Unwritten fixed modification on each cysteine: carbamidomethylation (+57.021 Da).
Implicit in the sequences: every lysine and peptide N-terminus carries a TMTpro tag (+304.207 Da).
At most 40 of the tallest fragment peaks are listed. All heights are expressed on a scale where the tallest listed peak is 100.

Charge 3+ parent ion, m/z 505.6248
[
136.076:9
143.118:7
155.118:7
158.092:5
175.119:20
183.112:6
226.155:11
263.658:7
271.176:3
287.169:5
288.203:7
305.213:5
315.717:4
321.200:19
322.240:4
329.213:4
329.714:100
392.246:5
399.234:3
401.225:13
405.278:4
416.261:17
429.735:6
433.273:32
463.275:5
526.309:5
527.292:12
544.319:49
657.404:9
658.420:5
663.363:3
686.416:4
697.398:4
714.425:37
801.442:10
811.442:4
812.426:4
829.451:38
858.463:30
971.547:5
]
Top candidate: QAS(-h2o)LDGLQQLR
Probability: 0.85
Mods: dehydration on S3 | Chemical formula: C59[13C]7H112N18[15N]2O20 | Theoretical neutral mass: 1513.8537 Da | Precursor error: -0.8 ppm | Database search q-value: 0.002 | Source protein: TBC1 domain family member 25 (TBC1D25, Q3MII6) | Protein positions: 504-514 | Species: Homo sapiens | Neutral mass: 1513.853 Da | Stretches of unproven order: A2-L4
Interpreted peaks:
[
136.076:9 ?
143.118:7 ?
155.118:7 internal-S(-h2o)L-28
158.092:5 y1-17
175.119:20 y1
183.112:6 internal-S(-h2o)L
226.155:11 ?
263.658:7 ?
271.176:3 y2-17
287.169:5 ?
288.203:7 y2
305.213:5 whole tag
315.717:4 ?
321.200:19 ?
322.240:4 ?
329.213:4 ?
329.714:100 ?
392.246:5 ?
399.234:3 y3-17
401.225:13 ?
405.278:4 a1
416.261:17 y3
429.735:6 ?
433.273:32 b1
463.275:5 ?
526.309:5 y4-18
527.292:12 y4-17
544.319:49 y4
657.404:9 y5
658.420:5 a4
663.363:3 ?
686.416:4 b4
697.398:4 y6-17
714.425:37 y6
801.442:10 b5
811.442:4 y7-18
812.426:4 y7-17
829.451:38 y7
858.463:30 b6
971.547:5 b7
]

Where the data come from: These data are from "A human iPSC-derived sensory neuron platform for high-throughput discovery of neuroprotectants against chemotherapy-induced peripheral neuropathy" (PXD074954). The biological material was derived from Homo sapiens. Recorded for this sample: run type: fraction series; extract: Fe-NTA phosphopeptide enrichment; fraction: 23. enzyme=trypsin. Peptides were fragmented with HCD and the spectra were recorded on Orbitrap Ascend.